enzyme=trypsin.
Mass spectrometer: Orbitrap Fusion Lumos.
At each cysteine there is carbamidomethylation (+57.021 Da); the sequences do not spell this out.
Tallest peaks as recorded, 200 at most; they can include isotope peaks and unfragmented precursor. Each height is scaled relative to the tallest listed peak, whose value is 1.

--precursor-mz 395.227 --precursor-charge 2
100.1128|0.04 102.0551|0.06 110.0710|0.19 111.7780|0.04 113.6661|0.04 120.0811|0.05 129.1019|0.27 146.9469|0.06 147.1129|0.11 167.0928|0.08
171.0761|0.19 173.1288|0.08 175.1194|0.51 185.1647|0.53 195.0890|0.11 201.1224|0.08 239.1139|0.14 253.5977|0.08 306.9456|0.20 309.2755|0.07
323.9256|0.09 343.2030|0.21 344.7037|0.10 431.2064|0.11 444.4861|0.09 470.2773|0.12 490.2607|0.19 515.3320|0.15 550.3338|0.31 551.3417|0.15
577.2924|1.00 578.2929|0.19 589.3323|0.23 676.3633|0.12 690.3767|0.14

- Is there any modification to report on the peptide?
  No, there is none to report.

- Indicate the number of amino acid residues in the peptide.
  7 amino acid residues.

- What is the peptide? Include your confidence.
    VTVVSER	95%

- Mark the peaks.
  175.1194	y1
490.2607	y4
589.3323	y5
690.3767	y6
201.1224	b2
173.1288	a2
102.0551	Imm-E

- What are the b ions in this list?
  b2.